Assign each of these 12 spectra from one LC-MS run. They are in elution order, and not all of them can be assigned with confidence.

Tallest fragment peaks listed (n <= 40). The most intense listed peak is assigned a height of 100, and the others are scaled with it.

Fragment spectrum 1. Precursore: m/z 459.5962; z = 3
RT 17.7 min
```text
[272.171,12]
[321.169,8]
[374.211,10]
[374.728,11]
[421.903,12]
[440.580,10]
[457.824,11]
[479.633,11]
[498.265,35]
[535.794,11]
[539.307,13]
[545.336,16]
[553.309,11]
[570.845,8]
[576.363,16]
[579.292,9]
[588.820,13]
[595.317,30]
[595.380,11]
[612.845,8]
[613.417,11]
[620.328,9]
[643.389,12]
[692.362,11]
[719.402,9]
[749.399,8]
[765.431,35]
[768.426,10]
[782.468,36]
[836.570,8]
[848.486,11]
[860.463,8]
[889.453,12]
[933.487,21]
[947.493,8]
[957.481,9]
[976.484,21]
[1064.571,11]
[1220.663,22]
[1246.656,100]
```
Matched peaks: 272.171 [y2 +PR], 498.265 [y4 +PE], 595.317 [y5 +P], 421.903 [y11+++], 782.468 [b7], 553.309 [b10++ +PPE], 1246.656 [y11-NH3], 765.431 [b7-NH3]
Best hit: LASRPTRPPEPR [good, 90%]

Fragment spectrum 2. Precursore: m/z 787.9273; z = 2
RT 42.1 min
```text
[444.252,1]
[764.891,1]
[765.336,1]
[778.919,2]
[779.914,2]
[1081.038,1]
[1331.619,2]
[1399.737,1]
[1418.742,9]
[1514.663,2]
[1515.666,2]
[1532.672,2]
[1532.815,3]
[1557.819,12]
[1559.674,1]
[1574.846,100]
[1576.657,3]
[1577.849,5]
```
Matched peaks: 1418.742 [y14], 778.919 [precursor-H2O++], 1574.846 [precursor]
Best hit: RGFSANSARLPGVSR [tentative, 60%]

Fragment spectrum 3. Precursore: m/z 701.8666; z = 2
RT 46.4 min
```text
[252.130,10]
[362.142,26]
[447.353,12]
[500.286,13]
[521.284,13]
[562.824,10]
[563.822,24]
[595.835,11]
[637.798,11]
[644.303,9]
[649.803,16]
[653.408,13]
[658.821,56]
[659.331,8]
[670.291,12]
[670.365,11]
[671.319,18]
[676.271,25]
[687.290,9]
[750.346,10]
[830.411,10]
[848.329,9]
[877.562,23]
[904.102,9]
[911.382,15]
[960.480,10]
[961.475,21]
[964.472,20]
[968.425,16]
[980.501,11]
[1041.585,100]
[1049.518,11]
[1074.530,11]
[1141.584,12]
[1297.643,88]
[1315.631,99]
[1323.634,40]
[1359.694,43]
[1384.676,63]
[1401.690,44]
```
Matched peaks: 1041.585 [y9], 362.142 [b3 +DVM[Oxidation]], 687.290 [b6 +PEV], 1141.584 [b10]
Best hit: DVM[Oxidation]PEVNKVLDK [good, 90%]

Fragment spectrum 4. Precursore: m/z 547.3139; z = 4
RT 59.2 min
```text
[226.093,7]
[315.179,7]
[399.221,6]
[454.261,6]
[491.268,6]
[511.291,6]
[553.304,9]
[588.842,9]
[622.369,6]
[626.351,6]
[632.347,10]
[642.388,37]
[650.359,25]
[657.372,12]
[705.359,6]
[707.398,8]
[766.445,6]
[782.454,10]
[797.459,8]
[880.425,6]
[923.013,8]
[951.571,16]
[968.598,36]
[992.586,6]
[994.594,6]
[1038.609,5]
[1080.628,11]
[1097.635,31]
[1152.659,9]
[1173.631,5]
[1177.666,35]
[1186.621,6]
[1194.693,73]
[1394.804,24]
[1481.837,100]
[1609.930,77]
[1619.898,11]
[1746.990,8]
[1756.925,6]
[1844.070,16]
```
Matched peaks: 642.388 [y6], 968.598 [y9 +GIR], 1097.635 [y10 +E], 1194.693 [y11 +P], 1394.804 [y13 +SL], 1481.837 [y14 +S], 1609.930 [y15 +K], 1746.990 [y16 +H], 705.359 [b6], 951.571 [y9-NH3], 1080.628 [y10-NH3], 1177.666 [y11-NH3], 588.842 [y11-H2O++], 553.304 [PEGIR internal], 650.359 [PHKSSL internal]
Best hit: [Acetyl]-SNVPHKSSLPEGIRPGTVLR [good, 90%]

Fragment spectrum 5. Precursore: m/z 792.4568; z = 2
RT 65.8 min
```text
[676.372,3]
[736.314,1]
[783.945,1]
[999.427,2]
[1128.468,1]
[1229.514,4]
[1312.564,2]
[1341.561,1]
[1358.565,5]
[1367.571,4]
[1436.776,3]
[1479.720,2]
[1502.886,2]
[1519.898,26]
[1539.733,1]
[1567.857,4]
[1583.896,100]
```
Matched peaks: 783.945 [precursor-NH3++], 1583.896 [precursor]
Best hit: RALM[Oxidation]GSPQLVAAVVR [tentative, 60%]

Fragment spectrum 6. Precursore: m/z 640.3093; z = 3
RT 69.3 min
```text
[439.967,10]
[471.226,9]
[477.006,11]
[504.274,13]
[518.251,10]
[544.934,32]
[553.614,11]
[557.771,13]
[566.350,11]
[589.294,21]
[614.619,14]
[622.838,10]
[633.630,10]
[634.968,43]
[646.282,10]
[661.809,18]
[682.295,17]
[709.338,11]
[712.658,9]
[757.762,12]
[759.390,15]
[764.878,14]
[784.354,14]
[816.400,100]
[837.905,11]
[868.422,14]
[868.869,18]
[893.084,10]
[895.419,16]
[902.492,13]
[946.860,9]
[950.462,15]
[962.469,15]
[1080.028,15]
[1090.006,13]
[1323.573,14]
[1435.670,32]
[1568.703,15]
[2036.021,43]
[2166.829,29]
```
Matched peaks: 518.251 [y4], 589.294 [y5 +A], 1435.670 [y12], 816.400 [y14++ +PV], 709.338 [y12-H2O++]
Best hit: WTPVIKDVM[Oxidation]EDAVEDR [good, 90%]

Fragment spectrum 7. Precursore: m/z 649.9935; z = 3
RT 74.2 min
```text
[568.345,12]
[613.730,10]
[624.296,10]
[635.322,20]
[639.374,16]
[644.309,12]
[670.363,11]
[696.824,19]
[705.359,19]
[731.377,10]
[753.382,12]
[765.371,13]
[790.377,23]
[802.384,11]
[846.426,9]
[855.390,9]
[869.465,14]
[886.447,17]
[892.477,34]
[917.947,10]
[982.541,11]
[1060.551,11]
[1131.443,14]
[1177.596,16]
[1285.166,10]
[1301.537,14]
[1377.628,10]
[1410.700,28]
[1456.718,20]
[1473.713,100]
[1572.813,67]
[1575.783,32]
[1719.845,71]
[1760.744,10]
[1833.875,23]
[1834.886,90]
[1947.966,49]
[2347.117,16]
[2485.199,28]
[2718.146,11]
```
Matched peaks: 670.363 [y5], 1473.713 [y12], 1572.813 [y13 +V], 1719.845 [y14 +F], 1834.886 [y15 +D], 917.947 [y15++], 635.322 [y10-H2O++], 1456.718 [y12-NH3], 644.309 [precursor-NH3+++], 1947.966 [precursor]
Best hit: IDFVGELNDKM[Oxidation]KGFYR [good, 90%]

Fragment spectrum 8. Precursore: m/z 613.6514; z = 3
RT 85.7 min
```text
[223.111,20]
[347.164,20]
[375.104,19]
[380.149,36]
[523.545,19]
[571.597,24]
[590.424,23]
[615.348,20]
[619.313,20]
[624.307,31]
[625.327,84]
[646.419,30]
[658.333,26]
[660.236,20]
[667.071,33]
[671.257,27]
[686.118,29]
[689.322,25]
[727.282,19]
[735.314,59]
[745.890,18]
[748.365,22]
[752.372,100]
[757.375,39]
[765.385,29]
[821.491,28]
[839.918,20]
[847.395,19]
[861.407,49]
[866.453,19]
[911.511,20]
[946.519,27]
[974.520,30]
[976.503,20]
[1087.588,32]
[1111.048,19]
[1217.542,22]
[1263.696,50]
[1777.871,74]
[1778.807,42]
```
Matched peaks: 624.307 [y5], 752.372 [y6 +Q], 619.313 [b5], 748.365 [b6 +E], 974.520 [b8 +LL], 1087.588 [b9 +L], 745.890 [b12++ +QQF], 946.519 [a8]
Best hit: KLEM[Oxidation]TELLLQQFSSR [good, 90%]

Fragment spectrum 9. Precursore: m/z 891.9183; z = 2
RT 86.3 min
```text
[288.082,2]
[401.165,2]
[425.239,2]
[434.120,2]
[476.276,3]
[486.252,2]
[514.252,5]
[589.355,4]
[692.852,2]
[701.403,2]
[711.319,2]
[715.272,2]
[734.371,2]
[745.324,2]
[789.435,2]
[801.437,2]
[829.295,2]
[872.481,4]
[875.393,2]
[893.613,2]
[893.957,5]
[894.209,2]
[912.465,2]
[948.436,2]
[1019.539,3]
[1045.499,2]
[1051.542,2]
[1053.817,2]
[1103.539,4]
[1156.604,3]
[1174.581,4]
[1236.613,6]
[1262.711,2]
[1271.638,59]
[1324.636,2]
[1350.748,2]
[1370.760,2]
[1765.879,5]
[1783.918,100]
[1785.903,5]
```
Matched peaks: 476.276 [y4], 1236.613 [y11], 434.120 [b3 +[Acetyl]-M[Oxidation]ED], 715.272 [b6-H2O], 829.295 [b7-H2O]
Best hit: [Acetyl]-M[Oxidation]EDLGENTM[Oxidation]VLSTLR [tentative, 60%]

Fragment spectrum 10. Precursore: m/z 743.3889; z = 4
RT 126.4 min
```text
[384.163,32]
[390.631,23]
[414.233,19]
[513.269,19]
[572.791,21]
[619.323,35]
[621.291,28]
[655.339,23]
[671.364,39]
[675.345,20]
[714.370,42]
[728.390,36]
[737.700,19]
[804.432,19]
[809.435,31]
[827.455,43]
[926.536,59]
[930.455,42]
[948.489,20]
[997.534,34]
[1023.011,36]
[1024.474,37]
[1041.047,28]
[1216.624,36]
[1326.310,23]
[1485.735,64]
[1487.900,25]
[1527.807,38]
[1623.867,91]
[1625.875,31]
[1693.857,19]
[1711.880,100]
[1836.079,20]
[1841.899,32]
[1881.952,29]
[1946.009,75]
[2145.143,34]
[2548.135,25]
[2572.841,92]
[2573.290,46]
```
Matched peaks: 1527.807 [y13], 1711.880 [y15 +SP], 1023.011 [y18++ +VSM[Oxidation]], 671.364 [b7], 728.390 [b8 +G], 827.455 [b9 +V], 926.536 [b10 +V], 1693.857 [y15-H2O], 1841.899 [y16-NH3], 1881.952 [y17-CH4SO], 809.435 [b9-H2O]
Best hit: ISALQSAGVVVSM[Oxidation]SPAQLGTTIYKEFEK [tentative, 60%]

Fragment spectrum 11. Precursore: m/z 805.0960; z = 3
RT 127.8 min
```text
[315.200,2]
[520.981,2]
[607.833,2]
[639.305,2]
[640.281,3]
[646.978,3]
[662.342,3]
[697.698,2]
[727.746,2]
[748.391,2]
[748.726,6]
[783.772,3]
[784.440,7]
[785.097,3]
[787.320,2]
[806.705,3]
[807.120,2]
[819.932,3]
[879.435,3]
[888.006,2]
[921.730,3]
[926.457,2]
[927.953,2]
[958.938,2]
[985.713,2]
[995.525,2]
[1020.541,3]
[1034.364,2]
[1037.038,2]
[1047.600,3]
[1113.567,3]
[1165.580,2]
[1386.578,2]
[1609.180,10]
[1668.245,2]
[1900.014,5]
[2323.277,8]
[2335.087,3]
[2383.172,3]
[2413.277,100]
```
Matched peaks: 819.932 [y15++], 748.391 [y20+++], 662.342 [b6], 888.006 [b17++], 1113.567 [y20-NH3++], 607.833 [b12-H2O++], 2413.277 [precursor], 748.726 [y20+++ 13C]
Best hit: AVTDKFLSAIVSSVDKIPYGM[Oxidation]R [tentative, 60%]

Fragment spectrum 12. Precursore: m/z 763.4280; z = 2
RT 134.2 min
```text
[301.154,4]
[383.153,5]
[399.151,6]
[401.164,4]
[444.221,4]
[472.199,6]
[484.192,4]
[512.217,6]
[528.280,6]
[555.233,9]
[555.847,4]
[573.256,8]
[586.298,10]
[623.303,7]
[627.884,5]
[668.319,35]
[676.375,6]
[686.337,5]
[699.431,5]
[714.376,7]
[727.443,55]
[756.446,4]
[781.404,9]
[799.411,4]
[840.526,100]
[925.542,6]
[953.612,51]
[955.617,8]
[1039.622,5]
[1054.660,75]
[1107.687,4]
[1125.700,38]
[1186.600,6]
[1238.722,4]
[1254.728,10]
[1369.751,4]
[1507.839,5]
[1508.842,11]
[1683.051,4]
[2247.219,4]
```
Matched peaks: 727.443 [y7], 840.526 [y8 +L], 953.612 [y9 +L], 573.256 [b5], 686.337 [b6 +L], 799.411 [b7 +L], 484.192 [b4-H2O], 555.233 [b5-H2O], 668.319 [b6-H2O], 781.404 [b7-H2O]
Best hit: M[Oxidation]APWALLSPGVLVR [tentative, 60%]

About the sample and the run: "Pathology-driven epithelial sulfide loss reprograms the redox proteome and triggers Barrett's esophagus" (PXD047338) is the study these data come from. The sample was obtained from Homo sapiens. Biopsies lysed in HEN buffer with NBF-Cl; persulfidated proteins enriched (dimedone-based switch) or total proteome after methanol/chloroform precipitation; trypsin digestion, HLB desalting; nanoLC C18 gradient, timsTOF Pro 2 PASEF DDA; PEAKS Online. Digestion enzyme: trypsin. Instrument: timsTOF Pro 2.